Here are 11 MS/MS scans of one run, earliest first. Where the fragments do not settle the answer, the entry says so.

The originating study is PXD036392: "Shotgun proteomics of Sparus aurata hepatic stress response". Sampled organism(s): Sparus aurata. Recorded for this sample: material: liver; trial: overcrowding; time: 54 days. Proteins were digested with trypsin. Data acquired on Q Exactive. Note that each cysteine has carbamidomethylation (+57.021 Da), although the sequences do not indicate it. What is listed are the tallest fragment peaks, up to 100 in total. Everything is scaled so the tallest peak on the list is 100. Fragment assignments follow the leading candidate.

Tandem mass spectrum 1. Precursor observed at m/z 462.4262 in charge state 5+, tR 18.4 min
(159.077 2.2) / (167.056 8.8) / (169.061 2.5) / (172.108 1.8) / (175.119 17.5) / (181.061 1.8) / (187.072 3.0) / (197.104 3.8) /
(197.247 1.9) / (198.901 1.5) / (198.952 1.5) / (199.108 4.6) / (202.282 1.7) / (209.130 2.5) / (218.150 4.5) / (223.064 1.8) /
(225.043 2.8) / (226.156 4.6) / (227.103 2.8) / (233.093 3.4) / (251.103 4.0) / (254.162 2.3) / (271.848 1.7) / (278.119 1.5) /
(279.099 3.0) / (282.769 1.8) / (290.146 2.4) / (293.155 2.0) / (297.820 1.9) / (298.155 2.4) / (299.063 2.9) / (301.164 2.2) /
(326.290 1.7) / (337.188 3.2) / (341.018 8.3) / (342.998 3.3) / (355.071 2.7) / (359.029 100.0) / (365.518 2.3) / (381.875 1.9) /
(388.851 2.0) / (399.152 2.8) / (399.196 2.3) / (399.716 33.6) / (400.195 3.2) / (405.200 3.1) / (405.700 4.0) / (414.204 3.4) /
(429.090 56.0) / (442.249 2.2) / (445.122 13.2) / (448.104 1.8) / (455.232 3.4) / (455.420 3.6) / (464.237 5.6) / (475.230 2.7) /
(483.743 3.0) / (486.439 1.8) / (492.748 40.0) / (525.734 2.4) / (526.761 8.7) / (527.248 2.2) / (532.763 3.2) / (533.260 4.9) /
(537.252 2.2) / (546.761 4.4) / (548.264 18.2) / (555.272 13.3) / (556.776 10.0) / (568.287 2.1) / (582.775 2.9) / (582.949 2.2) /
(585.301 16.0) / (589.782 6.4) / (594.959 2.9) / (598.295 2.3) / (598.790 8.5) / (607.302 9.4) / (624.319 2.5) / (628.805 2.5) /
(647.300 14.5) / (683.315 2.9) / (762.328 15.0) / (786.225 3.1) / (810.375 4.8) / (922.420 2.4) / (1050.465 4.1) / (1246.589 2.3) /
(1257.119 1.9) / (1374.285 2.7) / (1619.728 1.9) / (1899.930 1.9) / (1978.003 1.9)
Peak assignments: 175.12 y1+, 209.13 b2-NH3+, 226.16 b2+, 290.15 y2+, 293.16 y5++, 301.16 int. GSR, 337.19 b3-H2O+, 399.15 int. PEGD, 399.72 y7++, 400.20 int. GEGR, 405.20 b8-H2O++, 414.20 b8++, 455.23 y8-H2O++, 464.24 y8++, 483.74 y9-H2O++, 492.75 y9++, 526.76 b10++, 527.25 b5+, 546.76 b11-NH3++, 548.26 y10-NH3++, 555.27 b11++, 556.78 y10++, 585.30 y5+, 589.78 b12-H2O++, 598.79 b12++, 628.81 y12++, 810.38 b8-NH3+
Proposed sequence: KPEGDGSRPQGSQGEGRPPTDR
ID confidence: almost certain, 99%
Monoisotopic mass: 2307.0952 Da; Protein match: SERPINE1 mRNA binding protein 1a (SERBP1, A0A671W122); Organism: Sparus aurata; Neutral mass: 2307.095 Da

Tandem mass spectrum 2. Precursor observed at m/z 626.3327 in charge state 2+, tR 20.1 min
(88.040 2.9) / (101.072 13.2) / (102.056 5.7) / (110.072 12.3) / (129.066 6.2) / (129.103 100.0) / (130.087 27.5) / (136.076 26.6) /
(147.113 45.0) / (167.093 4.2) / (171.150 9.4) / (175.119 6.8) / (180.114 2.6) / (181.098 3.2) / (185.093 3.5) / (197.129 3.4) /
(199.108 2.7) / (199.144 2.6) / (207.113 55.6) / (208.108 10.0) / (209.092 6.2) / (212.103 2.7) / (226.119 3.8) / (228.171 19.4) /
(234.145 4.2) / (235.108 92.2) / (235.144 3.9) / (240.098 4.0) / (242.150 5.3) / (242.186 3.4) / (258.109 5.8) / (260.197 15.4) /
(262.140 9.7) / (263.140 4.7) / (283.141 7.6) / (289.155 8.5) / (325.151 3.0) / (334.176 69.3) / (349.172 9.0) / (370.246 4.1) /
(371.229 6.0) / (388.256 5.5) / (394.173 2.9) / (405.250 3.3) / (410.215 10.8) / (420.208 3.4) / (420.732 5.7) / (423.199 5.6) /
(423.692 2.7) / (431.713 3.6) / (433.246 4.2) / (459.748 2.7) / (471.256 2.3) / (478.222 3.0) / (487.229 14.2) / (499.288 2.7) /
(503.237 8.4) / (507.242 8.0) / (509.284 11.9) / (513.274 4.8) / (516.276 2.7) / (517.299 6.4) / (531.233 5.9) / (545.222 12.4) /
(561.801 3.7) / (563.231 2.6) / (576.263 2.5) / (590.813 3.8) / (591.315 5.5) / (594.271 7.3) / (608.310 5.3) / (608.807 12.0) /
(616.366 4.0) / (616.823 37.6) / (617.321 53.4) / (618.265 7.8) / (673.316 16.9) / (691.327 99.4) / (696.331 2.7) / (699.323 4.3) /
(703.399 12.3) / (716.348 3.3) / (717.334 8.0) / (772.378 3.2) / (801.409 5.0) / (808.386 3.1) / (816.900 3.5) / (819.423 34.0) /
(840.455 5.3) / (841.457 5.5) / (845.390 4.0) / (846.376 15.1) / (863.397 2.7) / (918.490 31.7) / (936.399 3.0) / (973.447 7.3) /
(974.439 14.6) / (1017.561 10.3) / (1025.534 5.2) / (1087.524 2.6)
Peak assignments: 88.04 Imm-D, 129.10 y1-H2O+, 130.09 y1-NH3+, 136.08 Imm-Y, 147.11 y1+, 171.15 int. VV-CO, 185.09 int. PS, 199.14 int. VV, 207.11 a2+, 228.17 int. VK, 235.11 b2+, 235.14 int. YV-CO, 262.14 y2+, 263.14 int. YV, 334.18 b3+, 349.17 y3+, 405.25 a4+, 410.22 y8++, 420.21 y4+, 433.25 b4+, 459.75 y9++, 507.24 y5+, 509.28 y10++, 545.22 int. PSSASD, 576.26 y6-H2O+, 590.81 y11++, 591.32 y11++ isotope, 594.27 y6+, 673.32 y7-H2O+, 691.33 y7+, 801.41 y8-H2O+, 819.42 y8+, 918.49 y9+, 1017.56 y10+
Proposed sequence: AYVVKPSSASDK
ID confidence: almost certain, 99%
Monoisotopic mass: 1250.6507 Da; Protein match: Carboxymethylenebutenolidase homolog (CMBL, A0A671XEN8); Organism: Sparus aurata; Neutral mass: 1250.651 Da

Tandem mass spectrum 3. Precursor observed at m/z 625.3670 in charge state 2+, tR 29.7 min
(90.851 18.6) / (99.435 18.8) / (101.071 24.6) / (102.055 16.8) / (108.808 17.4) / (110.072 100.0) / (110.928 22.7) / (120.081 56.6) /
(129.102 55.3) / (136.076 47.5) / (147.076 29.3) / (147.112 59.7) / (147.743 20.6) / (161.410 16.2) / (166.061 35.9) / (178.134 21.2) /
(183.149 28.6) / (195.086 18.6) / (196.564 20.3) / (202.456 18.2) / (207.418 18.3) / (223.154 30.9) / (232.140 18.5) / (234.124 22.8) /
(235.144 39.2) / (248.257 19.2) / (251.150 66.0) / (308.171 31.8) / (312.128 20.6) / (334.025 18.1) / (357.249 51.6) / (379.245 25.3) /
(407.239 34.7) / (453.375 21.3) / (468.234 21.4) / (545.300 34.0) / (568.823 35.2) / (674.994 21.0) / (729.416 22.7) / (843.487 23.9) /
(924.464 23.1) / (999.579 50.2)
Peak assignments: 101.07 Imm-Q, 110.07 Imm-H, 129.10 y1-H2O+, 147.11 y1+, 223.15 a2+, 251.15 b2+, 308.17 b3+, 357.25 y3+, 379.25 a4+, 407.24 b4+, 568.82 y11++, 843.49 y8+, 999.58 y10+
Proposed sequence: LHGVITGSQPIK
ID confidence: almost certain, 99%
Monoisotopic mass: 1248.7190 Da; Protein match: Myosin, light chain kinase 5 (mylk5, A0A671XSJ6); Organism: Sparus aurata; Neutral mass: 1248.719 Da

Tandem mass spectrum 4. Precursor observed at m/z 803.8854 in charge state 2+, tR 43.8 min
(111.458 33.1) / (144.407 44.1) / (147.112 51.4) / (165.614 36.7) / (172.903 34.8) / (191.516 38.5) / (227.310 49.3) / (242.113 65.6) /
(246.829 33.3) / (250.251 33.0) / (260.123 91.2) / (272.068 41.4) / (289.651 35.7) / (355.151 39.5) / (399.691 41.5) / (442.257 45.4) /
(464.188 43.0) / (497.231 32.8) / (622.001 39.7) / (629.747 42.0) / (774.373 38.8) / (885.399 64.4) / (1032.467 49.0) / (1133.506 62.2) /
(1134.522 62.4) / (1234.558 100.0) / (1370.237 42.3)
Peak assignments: 242.11 b3-H2O+, 260.12 b3+, 885.40 y7+, 1032.47 y8+, 1133.51 y9+, 1234.56 y10+
Proposed sequence: TGTITTFEQAHNMR
ID confidence: highly likely, 90%
Monoisotopic mass: 1605.7569 Da; Neutral mass: 1605.756 Da

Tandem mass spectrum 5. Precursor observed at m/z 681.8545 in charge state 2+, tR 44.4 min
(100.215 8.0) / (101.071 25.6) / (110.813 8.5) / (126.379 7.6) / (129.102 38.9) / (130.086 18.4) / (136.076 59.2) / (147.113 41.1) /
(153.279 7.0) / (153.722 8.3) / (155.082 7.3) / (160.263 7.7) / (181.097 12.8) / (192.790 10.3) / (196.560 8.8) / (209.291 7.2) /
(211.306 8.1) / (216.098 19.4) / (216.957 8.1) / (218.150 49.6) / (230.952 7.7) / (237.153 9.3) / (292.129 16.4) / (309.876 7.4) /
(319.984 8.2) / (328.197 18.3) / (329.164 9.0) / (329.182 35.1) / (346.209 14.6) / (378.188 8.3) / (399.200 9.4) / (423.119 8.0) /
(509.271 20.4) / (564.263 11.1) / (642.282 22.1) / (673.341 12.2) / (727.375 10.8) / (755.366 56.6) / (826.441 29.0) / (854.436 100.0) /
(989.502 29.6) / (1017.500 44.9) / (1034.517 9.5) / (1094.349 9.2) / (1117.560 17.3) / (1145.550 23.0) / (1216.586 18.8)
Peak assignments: 101.07 Imm-Q, 129.10 y1-H2O+, 130.09 y1-NH3+, 136.08 Imm-Y, 147.11 y1+, 218.15 y2+, 292.13 int. YQ, 328.20 y3-H2O+, 329.18 y3-NH3+, 346.21 y3+, 378.19 b6++, 399.20 b3+, 509.27 y4+, 642.28 b5+, 673.34 precursor-NH3++, 727.38 a6+, 755.37 b6+, 826.44 a7+, 854.44 b7+, 989.50 a8+, 1017.50 b8+, 1117.56 a9+, 1145.55 b9+, 1216.59 b10+
Proposed sequence: (ac)-AERENLVYQAK
ID confidence: almost certain, 99%
Monoisotopic mass: 1361.6939 Da; Protein match: 14-3-3 protein epsilon (LOC115593449, A0A671W001); Organism: Sparus aurata; Neutral mass: 1361.694 Da

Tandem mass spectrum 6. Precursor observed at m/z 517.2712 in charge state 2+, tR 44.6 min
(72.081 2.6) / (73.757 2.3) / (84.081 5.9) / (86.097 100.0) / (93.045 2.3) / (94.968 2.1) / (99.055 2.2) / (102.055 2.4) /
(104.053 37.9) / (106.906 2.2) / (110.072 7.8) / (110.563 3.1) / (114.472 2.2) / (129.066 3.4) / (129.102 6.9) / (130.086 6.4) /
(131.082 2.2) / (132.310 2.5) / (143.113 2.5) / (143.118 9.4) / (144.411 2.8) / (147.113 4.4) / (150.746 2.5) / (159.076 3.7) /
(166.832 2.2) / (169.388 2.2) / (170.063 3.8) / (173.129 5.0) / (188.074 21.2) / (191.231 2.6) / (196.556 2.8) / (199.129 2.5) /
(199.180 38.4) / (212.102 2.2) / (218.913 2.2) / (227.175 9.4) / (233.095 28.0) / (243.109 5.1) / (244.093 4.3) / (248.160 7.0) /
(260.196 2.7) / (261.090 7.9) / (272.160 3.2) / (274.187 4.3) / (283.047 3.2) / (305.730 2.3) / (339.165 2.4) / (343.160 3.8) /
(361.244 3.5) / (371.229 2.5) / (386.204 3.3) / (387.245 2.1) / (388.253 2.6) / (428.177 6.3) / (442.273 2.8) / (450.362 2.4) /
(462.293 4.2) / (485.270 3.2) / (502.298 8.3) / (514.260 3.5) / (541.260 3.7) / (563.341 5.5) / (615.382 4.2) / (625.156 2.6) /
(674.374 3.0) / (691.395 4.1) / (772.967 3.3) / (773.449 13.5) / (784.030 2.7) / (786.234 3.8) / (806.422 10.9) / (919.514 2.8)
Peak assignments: 84.08 Imm-K-NH3, 86.10 Imm-L/I, 102.06 Imm-E, 104.05 Imm-M, 129.10 y1-H2O+, 130.09 y1-NH3+, 131.08 int. SA-CO, 147.11 y1+, 159.08 int. SA, 233.10 a2+, 243.11 int. NQ, 260.20 y2+, 261.09 b2+, 272.16 int. SAL, 371.23 y3-NH3+, 386.20 int. SALN, 388.25 y3+, 485.27 y4-NH3+, 502.30 y4+, 615.38 y5+, 773.45 y7+
Proposed sequence: MESALNQLK
ID confidence: almost certain, 99%
Monoisotopic mass: 1032.5274 Da; Protein match: Transaldolase (TALDO1, A0A671TRA6); Organism: Sparus aurata; Neutral mass: 1032.528 Da
Likely interfering peptide: LLDQTTLTK, 2+, precursor 516.80. Ions: 227.18 b2+, 248.16 y2+, 361.24 y3+, 462.29 y4+, 563.34 y5+, 691.40 y6+, 806.42 y7+, 919.51 y8+

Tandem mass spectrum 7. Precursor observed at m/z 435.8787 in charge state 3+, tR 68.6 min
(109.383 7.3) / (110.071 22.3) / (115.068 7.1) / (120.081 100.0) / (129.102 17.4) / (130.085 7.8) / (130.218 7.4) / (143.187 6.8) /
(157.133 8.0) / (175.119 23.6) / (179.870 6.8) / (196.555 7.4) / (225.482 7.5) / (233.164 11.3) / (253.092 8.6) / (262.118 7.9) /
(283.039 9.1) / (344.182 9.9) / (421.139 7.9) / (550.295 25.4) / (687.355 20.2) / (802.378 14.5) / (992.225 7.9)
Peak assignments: 110.07 Imm-H, 120.08 Imm-F, 175.12 y1+, 233.16 a2+, 253.09 int. DH, 262.12 int. FN, 344.18 y5++, 550.30 y4+, 687.36 y5+, 802.38 y6+
Proposed sequence: IFNEDHDLFR
ID confidence: highly likely, 90%
Monoisotopic mass: 1304.6149 Da; Protein match: Long-chain specific acyl-CoA dehydrogenase, mitochondrial (ACADL, A0A671WYB1); Organism: Sparus aurata; Neutral mass: 1304.614 Da

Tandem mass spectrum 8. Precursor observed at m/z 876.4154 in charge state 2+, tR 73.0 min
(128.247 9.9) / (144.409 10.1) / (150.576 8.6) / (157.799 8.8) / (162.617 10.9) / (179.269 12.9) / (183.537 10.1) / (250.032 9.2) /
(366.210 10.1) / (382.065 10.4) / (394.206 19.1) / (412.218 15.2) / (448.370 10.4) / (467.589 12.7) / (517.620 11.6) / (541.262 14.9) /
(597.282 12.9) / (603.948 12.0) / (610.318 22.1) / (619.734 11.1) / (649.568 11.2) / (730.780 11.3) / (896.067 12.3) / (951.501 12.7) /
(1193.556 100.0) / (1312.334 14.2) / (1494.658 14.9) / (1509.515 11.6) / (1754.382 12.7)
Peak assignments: 412.22 b5-H2O+, 541.26 b6-H2O+, 597.28 y12++, 610.32 y6+, 1193.56 y12+, 1494.66 y15+
Proposed sequence: GTVTAEPGGGWEGSATFK
ID confidence: about even, 60%
Neutral mass: 1750.816 Da

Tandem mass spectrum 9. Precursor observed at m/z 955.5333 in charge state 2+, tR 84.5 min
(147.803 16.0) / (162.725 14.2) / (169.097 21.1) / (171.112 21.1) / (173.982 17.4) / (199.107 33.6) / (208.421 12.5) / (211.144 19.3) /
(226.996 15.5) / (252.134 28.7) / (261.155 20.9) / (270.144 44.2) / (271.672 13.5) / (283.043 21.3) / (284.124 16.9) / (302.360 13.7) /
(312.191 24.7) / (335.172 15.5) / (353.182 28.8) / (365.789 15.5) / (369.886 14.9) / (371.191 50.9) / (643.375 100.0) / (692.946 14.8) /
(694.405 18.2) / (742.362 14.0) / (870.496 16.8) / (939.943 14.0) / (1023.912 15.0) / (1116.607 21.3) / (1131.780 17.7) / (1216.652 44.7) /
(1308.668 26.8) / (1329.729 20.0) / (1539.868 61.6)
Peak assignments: 169.10 int. PA, 171.11 a2+, 199.11 b2+, 211.14 int. PL, 252.13 b3-H2O+, 261.16 y2+, 270.14 b3+, 312.19 int. TPL, 353.18 b4-H2O+, 371.19 b4+, 643.38 y6+, 694.41 b7+, 870.50 y8+, 1216.65 y12+, 1329.73 y13+, 1539.87 y15+
Proposed sequence: TPATPLLTSSAVQPATLNK
ID confidence: highly likely, 90%
Monoisotopic mass: 1909.0520 Da; Protein match: Alkylglycerone-phosphate synthase (AGPS, A0A671YFC0); Organism: Sparus aurata; Neutral mass: 1909.052 Da

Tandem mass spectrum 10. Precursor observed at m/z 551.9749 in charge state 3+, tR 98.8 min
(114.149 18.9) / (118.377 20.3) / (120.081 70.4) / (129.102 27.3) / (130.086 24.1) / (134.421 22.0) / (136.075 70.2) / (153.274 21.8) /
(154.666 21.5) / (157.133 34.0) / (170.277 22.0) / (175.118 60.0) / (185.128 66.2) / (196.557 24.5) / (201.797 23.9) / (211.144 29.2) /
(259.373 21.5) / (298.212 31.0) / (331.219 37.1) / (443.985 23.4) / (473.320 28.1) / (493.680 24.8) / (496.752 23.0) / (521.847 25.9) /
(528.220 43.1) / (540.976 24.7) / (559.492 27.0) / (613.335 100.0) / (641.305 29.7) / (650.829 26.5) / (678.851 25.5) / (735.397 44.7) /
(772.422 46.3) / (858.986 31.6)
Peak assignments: 157.13 a2+, 175.12 y1+, 185.13 b2+, 298.21 b3+, 331.22 y2+, 613.34 y10++, 678.85 y11++, 735.40 y12++
Proposed sequence: IALMPLLQAEQDRR
ID confidence: highly likely, 90%
Monoisotopic mass: 1652.9032 Da; Protein match: NADH dehydrogenase [ubiquinone] 1 alpha subcomplex subunit 13 (NDUFA13, A0A0F6MWZ1); Organism: Sparus aurata; Neutral mass: 1652.903 Da

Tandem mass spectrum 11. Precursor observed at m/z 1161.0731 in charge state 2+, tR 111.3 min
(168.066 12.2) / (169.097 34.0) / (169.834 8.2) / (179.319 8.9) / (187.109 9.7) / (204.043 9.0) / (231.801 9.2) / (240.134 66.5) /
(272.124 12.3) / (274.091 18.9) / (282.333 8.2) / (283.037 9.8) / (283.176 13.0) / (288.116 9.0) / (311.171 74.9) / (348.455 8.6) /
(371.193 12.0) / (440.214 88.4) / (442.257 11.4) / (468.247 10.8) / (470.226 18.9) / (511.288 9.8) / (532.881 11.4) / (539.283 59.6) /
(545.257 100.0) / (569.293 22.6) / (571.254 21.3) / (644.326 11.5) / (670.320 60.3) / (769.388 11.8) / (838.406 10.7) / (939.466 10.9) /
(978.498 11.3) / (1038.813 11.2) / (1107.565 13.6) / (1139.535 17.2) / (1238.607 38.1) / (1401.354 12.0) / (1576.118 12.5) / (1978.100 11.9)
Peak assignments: 240.13 int. PAA, 272.12 int. AAE, 288.12 y3-H2O+, 311.17 int. PAAA, 371.19 int. AAEV, 440.21 int. PAAAE, 470.23 int. PATAE, 539.28 int. PAAAEV, 545.26 y6+, 569.29 int. PATAEV, 571.25 b6+, 644.33 y7+, 670.32 b7+, 838.41 b9+, 939.47 b10+, 1139.54 b12+, 1238.61 b13+
Proposed sequence: MPAAAEVPATAEVPAAAEVPAAAES
ID confidence: highly likely, 90%
Monoisotopic mass: 2320.1257 Da; Protein match: Saxitoxin and tetrodotoxin-binding protein 1-like (LOC115577674, A0A671UWA6); Organism: Sparus aurata; Neutral mass: 2320.132 Da